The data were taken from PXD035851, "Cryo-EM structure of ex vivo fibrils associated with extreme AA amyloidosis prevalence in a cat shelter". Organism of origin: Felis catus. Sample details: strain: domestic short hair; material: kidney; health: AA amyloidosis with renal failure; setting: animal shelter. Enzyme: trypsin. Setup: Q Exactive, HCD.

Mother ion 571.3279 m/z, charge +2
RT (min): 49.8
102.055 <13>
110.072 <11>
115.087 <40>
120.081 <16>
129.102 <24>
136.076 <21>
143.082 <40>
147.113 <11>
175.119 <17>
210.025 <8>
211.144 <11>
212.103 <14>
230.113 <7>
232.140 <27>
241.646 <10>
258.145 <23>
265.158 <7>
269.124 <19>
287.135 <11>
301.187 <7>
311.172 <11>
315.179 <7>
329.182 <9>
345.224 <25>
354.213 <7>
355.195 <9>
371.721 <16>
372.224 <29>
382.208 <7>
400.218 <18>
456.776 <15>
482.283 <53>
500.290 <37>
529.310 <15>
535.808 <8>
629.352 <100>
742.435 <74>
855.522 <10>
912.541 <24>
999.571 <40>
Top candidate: AASGLLFHLGR [0.99]
PTMs: none | Chemical formula: C52H84N16O13 | Error: +0.8 ppm | Intensity explained: 82% | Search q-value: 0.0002 | Observed mass: 1140.641 Da
Annotation: y5 at 629.352; y6 at 742.435; y4 at 482.283; a2 at 115.087; y9 at 999.571; b2 at 143.082; y9²⁺ at 500.290; a5 at 372.224; y2 at 232.140; y3 at 345.224; y8 at 912.541; int SGL at 258.145; b4-H2O at 269.124; b5 at 400.218; y1 at 175.119; imm(F) at 120.081; y6²⁺ at 371.721; y8²⁺ at 456.776; b3-H2O at 212.103; imm(H) at 110.072; b4 at 287.135; y7 at 855.522; int ASGL at 329.182; y10²⁺ at 535.808; b3 at 230.113; b5-H2O at 382.208; y5²⁺ at 315.179